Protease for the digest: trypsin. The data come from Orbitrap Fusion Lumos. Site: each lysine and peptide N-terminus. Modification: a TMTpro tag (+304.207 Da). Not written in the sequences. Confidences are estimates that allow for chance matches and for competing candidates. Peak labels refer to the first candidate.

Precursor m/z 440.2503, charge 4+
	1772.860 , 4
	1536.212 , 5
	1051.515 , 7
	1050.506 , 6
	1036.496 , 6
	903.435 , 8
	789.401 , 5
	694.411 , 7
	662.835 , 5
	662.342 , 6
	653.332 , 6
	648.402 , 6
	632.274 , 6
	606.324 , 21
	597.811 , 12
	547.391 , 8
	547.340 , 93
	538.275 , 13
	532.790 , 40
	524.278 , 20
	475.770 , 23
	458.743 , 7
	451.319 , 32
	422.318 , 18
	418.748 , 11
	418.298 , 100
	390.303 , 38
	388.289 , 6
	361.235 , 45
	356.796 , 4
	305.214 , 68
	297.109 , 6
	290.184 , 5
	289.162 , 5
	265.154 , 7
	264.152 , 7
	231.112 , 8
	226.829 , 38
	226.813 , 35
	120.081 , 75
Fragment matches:
451.319	y1 +K
361.235	y3 2+ +NR
418.748	y4 2+ +D
475.770	y5 2+ +N
532.790	y6 2+ +N
606.324	y7 2+ +F
418.298	b1 +L
547.340	b2 +E
694.411	b3 +F
524.278	y6-NH3 2+
597.811	y7-NH3 2+
390.303	a1
120.081	immonium F
305.214	tag ion
Assignment: LEFNNDNRK
How sure: 0.99
Other contenders: none found
Mass error: +0.2 ppm
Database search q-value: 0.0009
Order not shown by the fragments: N7-R8